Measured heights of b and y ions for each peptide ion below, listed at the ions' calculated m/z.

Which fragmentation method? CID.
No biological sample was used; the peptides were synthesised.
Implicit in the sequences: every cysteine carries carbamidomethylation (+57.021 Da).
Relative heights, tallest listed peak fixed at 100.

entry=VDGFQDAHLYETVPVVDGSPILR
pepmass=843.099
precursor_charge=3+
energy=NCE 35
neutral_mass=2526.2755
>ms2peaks
498.340|8 y4
526.809|35 y10++
585.372|4 y5
638.286|2 b11++
642.393|14 y6
688.810|10 b12++
738.344|44 b13++
757.420|13 y7
786.870|3 b14++
856.489|14 y8
885.938|5 b16++
943.452|11 b17++
955.557|3 y9
971.963|3 b18++
983.458|1 b9
1015.479|12 b19++
1052.610|100 y10
1120.547|2 b21++
1128.587|1 y20++
1146.521|1 b10
1177.089|6 b22++
1275.564|1 b11
1376.612|1 b12
1475.680|21 b13

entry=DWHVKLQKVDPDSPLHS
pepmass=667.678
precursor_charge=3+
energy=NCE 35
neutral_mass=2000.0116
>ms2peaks
227.126|1 y4++
243.109|6 y2
269.624|1 b4++
270.642|1 y5++
302.114|3 b2
328.156|2 y6++
333.672|2 b5++
356.193|3 y3
376.682|6 y7++
390.214|1 b6++
434.196|4 y8++
439.172|24 b3
453.246|9 y4
454.243|3 b7++
483.730|2 y9++
518.290|20 b8++
538.241|21 b4
540.278|27 y5
547.777|6 y10++
567.825|76 b9++
611.807|7 y11++
625.338|100 b10++
655.305|29 y6
673.864|3 b11++
731.378|28 b12++
732.396|29 y13++
752.357|89 y7
774.894|13 b13++
779.420|9 b6
781.930|17 y14++
823.420|9 b14++
850.460|28 y15++
867.384|27 y8
879.962|61 b15++
907.478|17 b7
943.500|2 y16++
948.492|14 b16++
966.453|11 y9
1035.573|2 b8
1094.548|2 y10
1134.642|2 b9
1222.606|2 y11
1249.669|3 b10

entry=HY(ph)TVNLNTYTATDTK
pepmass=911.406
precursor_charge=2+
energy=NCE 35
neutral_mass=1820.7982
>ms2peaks
363.187|14 y3
381.096|44 b2
450.719|3 y8++
461.695|5 b7++
464.235|21 y4
482.144|12 b3
507.741|1 y9++
535.272|29 y5
564.283|6 y10++
581.212|10 b4
593.750|9 b9++
621.304|10 y11++
636.320|56 y6
644.274|5 b10++
679.792|5 b11++
695.255|24 b5
721.362|7 y13++
730.316|6 b12++
787.830|10 b13++
799.383|44 y7
808.339|59 b6
838.354|22 b14++
842.877|16 y14++
900.431|35 y8
922.382|15 b7
1014.474|66 y9
1023.430|10 b8
1127.558|34 y10
1186.493|26 b9
1241.601|66 y11
1287.541|13 b10
1340.669|35 y12
1358.578|10 b11
1441.717|100 y13
1459.625|7 b12
1574.652|69 b13
1675.700|8 b14
1684.747|17 y14